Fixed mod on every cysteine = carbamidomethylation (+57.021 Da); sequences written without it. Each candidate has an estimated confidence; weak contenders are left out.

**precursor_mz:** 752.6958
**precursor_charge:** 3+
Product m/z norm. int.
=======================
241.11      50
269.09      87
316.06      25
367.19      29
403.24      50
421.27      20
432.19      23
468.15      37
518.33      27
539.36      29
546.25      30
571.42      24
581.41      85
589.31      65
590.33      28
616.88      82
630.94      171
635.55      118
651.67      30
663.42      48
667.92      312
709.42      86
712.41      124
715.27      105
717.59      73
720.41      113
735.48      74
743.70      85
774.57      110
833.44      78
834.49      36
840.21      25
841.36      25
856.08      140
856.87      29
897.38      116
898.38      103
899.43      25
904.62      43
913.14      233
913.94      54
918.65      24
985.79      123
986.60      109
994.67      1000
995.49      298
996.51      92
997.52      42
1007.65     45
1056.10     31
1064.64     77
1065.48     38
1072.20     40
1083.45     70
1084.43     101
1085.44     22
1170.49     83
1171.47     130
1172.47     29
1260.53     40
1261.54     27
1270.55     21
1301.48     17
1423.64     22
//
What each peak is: {"403.24": "y3+", "518.33": "y4+", "589.31": "y5+", "720.41": "y6+", "833.44": "y7+", "996.51": "y8+", "717.59": "y12++", "774.57": "y13++", "856.08": "y14++", "913.14": "y15++", "994.67": "y16++", "269.09": "b2+", "432.19": "b3+", "546.25": "b4+", "709.42": "b5+", "581.41": "b9++", "1260.53": "b10+", "630.94": "b10++", "1423.64": "b11+", "712.41": "b11++", "539.36": "y9-H2O++", "241.11": "a2+", "590.33": "y5+ iso1", "997.52": "y8+ iso1", "1261.54": "b10+ iso1"}
Leading candidate: [Delta:H(2)C(2)]-LEYNYNSHNVYIMADKQK
Probability correct: 0.80
Lower-ranked matches: other 0.20
Observed mass: 2255.066 Da

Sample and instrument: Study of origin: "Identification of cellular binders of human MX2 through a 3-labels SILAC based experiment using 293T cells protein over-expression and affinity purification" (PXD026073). Sample source (organism): Homo sapiens. Digest: trypsin. Source instrument: LTQ Orbitrap Velos. Fragment masses are of low resolution, good to about 0.5 m/z.